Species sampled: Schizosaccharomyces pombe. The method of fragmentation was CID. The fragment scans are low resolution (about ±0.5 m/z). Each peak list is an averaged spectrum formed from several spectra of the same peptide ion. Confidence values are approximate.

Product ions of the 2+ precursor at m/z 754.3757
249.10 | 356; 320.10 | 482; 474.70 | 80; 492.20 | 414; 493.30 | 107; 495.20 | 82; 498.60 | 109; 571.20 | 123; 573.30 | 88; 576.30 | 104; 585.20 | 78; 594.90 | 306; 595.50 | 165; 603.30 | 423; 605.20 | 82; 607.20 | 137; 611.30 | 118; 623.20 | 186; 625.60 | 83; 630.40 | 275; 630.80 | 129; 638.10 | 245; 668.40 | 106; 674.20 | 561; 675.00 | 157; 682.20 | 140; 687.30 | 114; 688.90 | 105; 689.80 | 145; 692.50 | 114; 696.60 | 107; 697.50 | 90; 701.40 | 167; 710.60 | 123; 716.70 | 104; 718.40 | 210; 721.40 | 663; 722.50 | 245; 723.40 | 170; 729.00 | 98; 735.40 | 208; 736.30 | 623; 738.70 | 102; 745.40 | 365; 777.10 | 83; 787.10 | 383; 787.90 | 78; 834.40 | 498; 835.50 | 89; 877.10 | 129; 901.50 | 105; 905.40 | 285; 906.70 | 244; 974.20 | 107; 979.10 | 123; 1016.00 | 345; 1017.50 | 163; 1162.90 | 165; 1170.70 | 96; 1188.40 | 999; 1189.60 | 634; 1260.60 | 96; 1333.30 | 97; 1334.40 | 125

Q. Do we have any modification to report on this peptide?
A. The answer is yes: cyclisation to pyroglutamate on E1.

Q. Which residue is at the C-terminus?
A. Arginine, symbol R.

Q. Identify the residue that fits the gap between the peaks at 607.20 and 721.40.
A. The spacing comes out at 114.20. That corresponds to asparagine (N), residue mass 114.04.

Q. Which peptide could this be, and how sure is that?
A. E[-18.0106]HAPWALNDFGIR, probability 99%

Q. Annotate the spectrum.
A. 249.10 = b2; 320.10 = b3; 492.20 = y4; 493.30 = y4 M+1; 585.20 = b5-H2O; 594.90 = y10 2+; 603.30 = b5; 607.20 = y5; 630.40 = y11 2+; 674.20 = b6; 721.40 = y6; 722.50 = y6 M+1; 745.40 = precursor-H2O 2+; 787.10 = b7; 787.90 = b7 M+1; 834.40 = y7; 835.50 = y7 M+1; 901.50 = b8; 905.40 = y8; 1188.40 = y10; 1189.60 = y10 M+1